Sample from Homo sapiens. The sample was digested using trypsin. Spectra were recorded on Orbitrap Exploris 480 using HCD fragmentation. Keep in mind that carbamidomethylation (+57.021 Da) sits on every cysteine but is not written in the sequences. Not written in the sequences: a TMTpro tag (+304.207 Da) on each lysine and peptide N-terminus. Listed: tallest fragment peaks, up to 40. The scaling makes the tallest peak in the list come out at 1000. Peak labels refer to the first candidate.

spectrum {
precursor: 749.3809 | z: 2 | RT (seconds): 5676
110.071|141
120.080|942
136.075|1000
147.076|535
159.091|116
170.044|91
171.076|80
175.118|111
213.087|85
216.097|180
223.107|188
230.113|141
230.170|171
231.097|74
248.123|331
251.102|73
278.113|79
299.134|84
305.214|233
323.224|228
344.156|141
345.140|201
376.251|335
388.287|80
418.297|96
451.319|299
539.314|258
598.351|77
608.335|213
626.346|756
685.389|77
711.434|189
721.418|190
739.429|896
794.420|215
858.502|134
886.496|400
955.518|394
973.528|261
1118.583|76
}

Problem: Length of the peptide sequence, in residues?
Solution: It has 10 residues.

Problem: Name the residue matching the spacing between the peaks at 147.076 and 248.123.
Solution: With a residue mass of 101.048, threonine (T) matches the gap of 101.047.

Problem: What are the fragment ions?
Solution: 147.076 = y1 +Q | 248.123 = y2 +T | 376.251 = b1 +A | 539.314 = b2 +Y | 626.346 = b3 +S | 739.429 = b4 +L | 886.496 = b5 +F | 973.528 = b6 +S | 230.113 = y2-H2O | 231.097 = y2-NH3 | 344.156 = y3-H2O | 345.140 = y3-NH3 | 608.335 = b3-H2O | 721.418 = b4-H2O | 955.518 = b6-H2O | 1118.583 = b7-H2O | 598.351 = a3 | 711.434 = a4 | 858.502 = a5 | 216.097 = int(NT) | 223.107 = int(YS-CO) | 251.102 = int(YS) | 278.113 = int(YN) | 120.080 = imm(F) | 136.075 = imm(Y) | 305.214 = tag ion

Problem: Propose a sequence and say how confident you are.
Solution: AYSLFSYNTQ - almost certain